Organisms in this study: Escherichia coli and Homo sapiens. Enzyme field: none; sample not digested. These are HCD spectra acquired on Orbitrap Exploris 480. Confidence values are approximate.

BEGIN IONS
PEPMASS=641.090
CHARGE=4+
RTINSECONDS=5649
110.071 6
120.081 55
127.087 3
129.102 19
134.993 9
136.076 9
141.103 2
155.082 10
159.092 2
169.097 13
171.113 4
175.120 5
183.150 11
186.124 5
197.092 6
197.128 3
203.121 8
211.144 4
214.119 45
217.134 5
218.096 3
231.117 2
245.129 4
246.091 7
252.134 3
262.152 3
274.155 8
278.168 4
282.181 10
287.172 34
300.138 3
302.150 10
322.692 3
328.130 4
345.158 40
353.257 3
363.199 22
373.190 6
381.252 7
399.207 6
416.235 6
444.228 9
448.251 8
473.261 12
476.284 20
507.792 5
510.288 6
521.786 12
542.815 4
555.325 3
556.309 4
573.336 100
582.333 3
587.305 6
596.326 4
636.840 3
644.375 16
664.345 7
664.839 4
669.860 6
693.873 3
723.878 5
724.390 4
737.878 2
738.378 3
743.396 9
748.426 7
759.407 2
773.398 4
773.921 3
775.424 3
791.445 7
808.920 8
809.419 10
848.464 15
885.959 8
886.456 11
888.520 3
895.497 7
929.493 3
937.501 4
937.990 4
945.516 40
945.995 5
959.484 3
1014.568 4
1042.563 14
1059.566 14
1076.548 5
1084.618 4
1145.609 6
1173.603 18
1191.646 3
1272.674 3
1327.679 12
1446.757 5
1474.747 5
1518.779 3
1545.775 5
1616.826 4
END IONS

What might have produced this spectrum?
VNMVPFPRLHFFMPGFAPLTSR
Probability correct: 0.99
Close rivals: n/a

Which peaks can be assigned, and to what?
175.120,y1
262.152,y2
363.199,y3
476.284,y4
573.336,y5
287.172,y5++
644.375,y6
322.692,y6++
791.445,y7
848.464,y8
945.516,y9
473.261,y9++
1076.548,y10
937.501,y16++
1059.566,y18++
214.119,b2
345.158,b3
444.228,b4
1191.646,b10
596.326,b10++
669.860,b11++
743.396,b12++
1616.826,b13
808.920,b13++
885.959,b15++
959.484,b16++
245.129,y2-NH3
555.325,y5-H2O
556.309,y5-NH3
278.168,y5-H2O++
197.092,b2-NH3
328.130,b3-NH3
186.124,a2
416.235,a4
636.840,prec-NH3++++
127.087,PG-CO internal
141.103,AP-CO internal
155.082,PG internal
169.097,AP internal
183.150,PL-CO internal
197.128,VP internal
203.121,MV-CO internal
211.144,PL internal
218.096,NM-CO internal
231.117,MV internal
246.091,NM internal
282.181,APL internal
302.150,PGF internal
373.190,PGFA internal
748.426,PFPRLH internal
110.071,imm(H)
120.081,imm(F)
809.419,b13++ isotope
886.456,b15++ isotope

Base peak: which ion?
At m/z 573.336: y5, corresponding to the last 5 residues (PLTSR), charge 1+.

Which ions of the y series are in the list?
y1, y2, y3, y4, y5, y6, y7, y8, y9, y10, y16 and y18.

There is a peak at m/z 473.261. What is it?
Peak at m/z 473.261, assigned y9++: the last 9 residues (PGFAPLTSR), charge 2+.